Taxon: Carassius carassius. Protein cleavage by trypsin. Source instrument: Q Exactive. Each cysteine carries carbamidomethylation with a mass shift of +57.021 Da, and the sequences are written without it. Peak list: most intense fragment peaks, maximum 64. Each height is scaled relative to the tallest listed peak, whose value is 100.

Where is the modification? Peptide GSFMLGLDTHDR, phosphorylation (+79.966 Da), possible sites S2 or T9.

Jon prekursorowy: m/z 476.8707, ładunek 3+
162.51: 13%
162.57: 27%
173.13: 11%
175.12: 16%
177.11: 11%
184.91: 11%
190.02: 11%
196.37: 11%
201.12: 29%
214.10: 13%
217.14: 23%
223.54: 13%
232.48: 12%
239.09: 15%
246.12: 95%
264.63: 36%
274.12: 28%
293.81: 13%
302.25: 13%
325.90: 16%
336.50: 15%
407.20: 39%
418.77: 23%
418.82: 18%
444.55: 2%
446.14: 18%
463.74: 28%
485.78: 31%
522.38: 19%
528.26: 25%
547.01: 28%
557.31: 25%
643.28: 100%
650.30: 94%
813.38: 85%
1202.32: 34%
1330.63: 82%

Site = S2; peptide = GS(ph)FMLGLDTHDR. The site that agrees with y7++ at 407.20, y5+ at 643.28 and y7+ at 813.38 is S2 and not T9.

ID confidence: 99%
Explained peaks:
| m/z | ion |
|---|---|
| 643.28 | y5+ |
| 813.38 | y7+ |
| 407.20 | y7++ |
| 264.63 | y4++ |
| 274.12 | b3-H3PO4+ |
| 463.74 | y8++ |
| 528.26 | y4+ |
| 175.12 | y1+ |
| 214.10 | y3++ |